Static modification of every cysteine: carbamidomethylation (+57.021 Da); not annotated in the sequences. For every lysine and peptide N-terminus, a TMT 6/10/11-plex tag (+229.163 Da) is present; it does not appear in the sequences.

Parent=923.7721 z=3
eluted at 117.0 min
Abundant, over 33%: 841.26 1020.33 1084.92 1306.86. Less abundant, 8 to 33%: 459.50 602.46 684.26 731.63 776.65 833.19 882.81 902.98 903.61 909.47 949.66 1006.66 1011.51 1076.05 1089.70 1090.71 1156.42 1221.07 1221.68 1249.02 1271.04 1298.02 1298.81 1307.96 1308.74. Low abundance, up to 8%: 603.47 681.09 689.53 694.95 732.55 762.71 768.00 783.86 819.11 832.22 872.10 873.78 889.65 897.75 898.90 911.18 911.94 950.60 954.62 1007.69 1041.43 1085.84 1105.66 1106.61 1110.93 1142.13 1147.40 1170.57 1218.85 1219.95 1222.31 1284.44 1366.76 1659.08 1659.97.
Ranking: unassigned
Measured neutral mass: 2768.294 Da

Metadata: The sample was obtained from Mus musculus. Cross-sectional aging study of hearts from genetically diverse Diversity Outbred mice at 6, 12 and 18 months of age, combining transcriptome and TMT proteome data to find age-related changes and genetic loci modulating them. Ten mice of mixed age and sex were labelled per TMT 10-plex batch, and each batch was fractionated. Sample conditions: strain: Diversity Outbred; material: heart; mixed in run: 10 mice of ages 6, 12 and 18 months, both sexes. enzyme=trypsin. The peptide ions were fragmented by CID; the mass spectrometer was Orbitrap Fusion. Low-resolution MS/MS; allow 0.5 m/z on fragment masses.